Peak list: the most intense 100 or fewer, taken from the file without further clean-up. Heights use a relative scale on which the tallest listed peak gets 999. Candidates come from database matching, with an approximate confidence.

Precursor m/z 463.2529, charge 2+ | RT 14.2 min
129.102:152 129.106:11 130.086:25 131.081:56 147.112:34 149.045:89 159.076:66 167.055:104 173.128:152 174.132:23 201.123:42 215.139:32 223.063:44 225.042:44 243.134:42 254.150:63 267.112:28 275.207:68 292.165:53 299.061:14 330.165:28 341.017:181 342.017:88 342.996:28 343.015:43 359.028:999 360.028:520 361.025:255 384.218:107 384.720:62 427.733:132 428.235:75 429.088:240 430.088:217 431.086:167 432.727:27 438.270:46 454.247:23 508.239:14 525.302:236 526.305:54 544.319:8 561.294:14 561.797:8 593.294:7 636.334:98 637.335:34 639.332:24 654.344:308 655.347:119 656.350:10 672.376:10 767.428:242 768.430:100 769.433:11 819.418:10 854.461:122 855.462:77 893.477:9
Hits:
* ASLESYKK, confident
PTMs: none; Precursor error: -0.4 ppm; Bonds covered: 7 of 7; From protein: Uncharacterized protein (SS50377_17593, V6LPZ0); Protein positions: 199-206; Species: Spironucleus salmonicida; Residues whose order the peaks leave open: none
Peak identities:
ion	m/z
y(1)-H2O	129.102
y(1)-NH3	130.086
a(2)	131.081
y(1)	147.112
b(2)	159.076
b(3)-H2O	254.150
y(2)	275.207
internal SLE	330.165
y(6)(2+)	384.218
y(6)(2+) M+1	384.720
y(7)(2+)	427.733
y(7)(2+) M+1	428.235
y(3)	438.270
precursor-H2O(2+)	454.247
internal ESYK	508.239
y(4)	525.302
y(4) M+1	526.305
y(5)-H2O	636.334
y(5)-H2O M+1	637.335
y(5)	654.344
y(5) M+1	655.347
y(5) M+2	656.350
y(6)	767.428
y(6) M+1	768.430
y(6) M+2	769.433
y(7)	854.461
y(7) M+1	855.462

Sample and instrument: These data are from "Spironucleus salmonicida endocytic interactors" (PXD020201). This one is from Spironucleus salmonicida. Experimental condition: extract: native anti-HA co-immunoprecipitation eluate. Peptides were generated by digestion with trypsin. Measurements were performed with Orbitrap Fusion Lumos as the instrument.